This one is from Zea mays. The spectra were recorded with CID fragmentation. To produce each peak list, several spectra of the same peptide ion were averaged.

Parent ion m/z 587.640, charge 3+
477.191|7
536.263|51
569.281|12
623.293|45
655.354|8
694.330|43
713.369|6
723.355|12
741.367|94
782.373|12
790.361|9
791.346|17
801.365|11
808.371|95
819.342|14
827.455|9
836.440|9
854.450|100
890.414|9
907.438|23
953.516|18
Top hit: KLSEEPGLVNASPYEK
Estimated probability: 90%
PTMs: none | Molecular formula: C78H125N19O27 | Monoisotopic mass: 1759.8992 Da | Order not shown by the fragments: K1-G7, P13-K16
Assignments: b8 = 854.450, y7 = 808.371, b7 = 741.367, y4 = 536.263, y5 = 623.293, y6 = 694.330, y8 = 907.438, b9 = 953.516, y7-NH3 = 791.346, b5-H2O = 569.281, b7-H2O = 723.355, y7-H2O = 790.361, b8-H2O = 836.440, y8-NH3 = 890.414, int. SPYE = 477.191, a7 = 713.369